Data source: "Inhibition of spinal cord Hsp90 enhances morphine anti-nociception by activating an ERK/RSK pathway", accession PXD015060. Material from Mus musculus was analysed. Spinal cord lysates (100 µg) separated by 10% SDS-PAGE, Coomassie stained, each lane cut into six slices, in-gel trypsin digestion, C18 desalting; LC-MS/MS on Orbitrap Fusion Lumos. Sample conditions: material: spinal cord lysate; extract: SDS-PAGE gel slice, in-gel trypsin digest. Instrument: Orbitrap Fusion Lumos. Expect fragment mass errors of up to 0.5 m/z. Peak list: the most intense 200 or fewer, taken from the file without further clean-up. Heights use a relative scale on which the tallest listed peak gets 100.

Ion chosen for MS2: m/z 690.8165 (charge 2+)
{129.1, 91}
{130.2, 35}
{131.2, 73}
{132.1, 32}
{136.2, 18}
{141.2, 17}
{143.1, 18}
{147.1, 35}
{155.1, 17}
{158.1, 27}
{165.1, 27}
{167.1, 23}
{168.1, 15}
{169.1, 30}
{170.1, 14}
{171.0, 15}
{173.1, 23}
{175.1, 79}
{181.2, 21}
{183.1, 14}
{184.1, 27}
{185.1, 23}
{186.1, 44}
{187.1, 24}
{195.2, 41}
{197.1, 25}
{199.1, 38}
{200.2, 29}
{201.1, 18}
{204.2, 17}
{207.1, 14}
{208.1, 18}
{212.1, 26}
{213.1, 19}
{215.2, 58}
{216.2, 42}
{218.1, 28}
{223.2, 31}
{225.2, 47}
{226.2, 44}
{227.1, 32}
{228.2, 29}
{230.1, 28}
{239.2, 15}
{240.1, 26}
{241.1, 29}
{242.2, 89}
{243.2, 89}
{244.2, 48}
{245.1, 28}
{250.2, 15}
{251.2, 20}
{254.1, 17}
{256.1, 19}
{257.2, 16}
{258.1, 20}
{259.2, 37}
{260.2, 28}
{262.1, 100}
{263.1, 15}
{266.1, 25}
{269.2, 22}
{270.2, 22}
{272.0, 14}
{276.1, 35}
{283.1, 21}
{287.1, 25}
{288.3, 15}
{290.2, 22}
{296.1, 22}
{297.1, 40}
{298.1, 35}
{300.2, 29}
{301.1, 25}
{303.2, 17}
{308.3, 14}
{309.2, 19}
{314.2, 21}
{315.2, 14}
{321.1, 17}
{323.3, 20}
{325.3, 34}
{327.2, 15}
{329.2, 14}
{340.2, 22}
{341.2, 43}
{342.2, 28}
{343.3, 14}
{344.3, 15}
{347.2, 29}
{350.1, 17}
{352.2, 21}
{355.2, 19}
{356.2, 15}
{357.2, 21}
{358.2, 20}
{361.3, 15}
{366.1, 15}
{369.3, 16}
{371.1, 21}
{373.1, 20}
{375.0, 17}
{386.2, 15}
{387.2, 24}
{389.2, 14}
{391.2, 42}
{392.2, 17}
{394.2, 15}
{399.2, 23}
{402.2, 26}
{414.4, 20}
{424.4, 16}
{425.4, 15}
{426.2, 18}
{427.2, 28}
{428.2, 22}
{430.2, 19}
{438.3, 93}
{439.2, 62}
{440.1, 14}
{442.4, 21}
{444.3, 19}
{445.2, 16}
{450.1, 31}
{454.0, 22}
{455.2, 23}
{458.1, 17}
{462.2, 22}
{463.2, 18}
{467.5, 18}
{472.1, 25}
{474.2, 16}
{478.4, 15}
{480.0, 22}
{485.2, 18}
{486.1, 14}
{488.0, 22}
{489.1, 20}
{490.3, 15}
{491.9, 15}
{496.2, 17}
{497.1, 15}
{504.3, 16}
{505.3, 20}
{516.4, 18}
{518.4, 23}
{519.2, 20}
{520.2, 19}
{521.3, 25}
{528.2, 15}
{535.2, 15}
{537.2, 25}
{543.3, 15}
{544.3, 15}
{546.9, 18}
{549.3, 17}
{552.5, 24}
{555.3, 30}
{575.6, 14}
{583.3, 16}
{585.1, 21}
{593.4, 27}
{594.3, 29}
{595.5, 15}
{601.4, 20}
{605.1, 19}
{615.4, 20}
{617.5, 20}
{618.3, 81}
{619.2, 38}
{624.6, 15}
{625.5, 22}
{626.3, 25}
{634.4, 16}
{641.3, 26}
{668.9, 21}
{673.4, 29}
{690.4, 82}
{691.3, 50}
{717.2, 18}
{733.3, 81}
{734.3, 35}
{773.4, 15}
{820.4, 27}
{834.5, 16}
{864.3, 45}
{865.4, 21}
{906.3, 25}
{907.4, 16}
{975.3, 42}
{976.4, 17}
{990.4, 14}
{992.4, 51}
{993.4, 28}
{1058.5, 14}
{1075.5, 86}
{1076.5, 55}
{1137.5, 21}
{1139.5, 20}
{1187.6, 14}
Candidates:
#1 LQM[Oxidation]QMDNLESR (0.99)
Formula: C54H93N17O21S2; Calculated monoisotopic mass: 1379.6173 Da; Order taken from the database: L1-Q2
Ions assigned: y1 = 175.1, b2 = 242.2, y2 = 262.1, b3-H2O = 371.1, b3 = 389.2, y3 = 391.2, y4 = 504.3, y5 = 618.3, y5 M+1 = 619.2, y6 = 733.3, y6 M+1 = 734.3, y7 = 864.3, y7 M+1 = 865.4, b8 = 990.4, y8 = 992.4, y8 M+1 = 993.4, y9 = 1139.5